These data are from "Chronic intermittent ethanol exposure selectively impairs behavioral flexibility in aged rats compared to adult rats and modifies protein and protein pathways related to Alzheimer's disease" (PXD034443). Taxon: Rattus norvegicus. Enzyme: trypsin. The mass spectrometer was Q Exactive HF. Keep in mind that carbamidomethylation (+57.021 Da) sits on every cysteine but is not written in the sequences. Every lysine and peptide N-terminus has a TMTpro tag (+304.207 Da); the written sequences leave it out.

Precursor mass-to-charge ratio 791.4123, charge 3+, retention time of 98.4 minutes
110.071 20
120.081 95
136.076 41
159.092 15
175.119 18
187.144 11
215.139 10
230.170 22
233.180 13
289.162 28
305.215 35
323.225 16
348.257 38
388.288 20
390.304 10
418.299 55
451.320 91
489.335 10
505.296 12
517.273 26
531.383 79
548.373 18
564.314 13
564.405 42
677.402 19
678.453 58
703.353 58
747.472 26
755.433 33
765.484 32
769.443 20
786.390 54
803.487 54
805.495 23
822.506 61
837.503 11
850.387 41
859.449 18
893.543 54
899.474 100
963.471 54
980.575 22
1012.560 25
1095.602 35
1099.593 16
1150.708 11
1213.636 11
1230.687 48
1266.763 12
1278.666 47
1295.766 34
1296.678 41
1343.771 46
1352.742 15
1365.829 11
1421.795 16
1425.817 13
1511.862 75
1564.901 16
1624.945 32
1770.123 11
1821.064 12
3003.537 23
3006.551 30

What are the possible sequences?
LLFSGASDNSIIM(ox)WDIGGR
Probability correct: 0.99
Alternatives: none

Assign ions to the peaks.
immonium F: 120.08
immonium W: 159.09
y1: 175.12
y3: 289.16
cleaved tag: 305.22
a1: 390.30
b1: 418.30
y5: 517.27
b2: 531.38
b3: 678.45
y6: 703.35
b4-H2O: 747.47
b4: 765.48
y7-CH4SO: 786.39
b5: 822.51
y7: 850.39
b6: 893.54
y8-CH4SO: 899.47
y8: 963.47
b7: 980.58
y9-CH4SO: 1012.56
b8: 1095.60
y10-CH4SO: 1099.59
y11-CH4SO: 1213.64
b10-H2O: 1278.67
b10: 1296.68

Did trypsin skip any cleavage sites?
Missed sites: 0.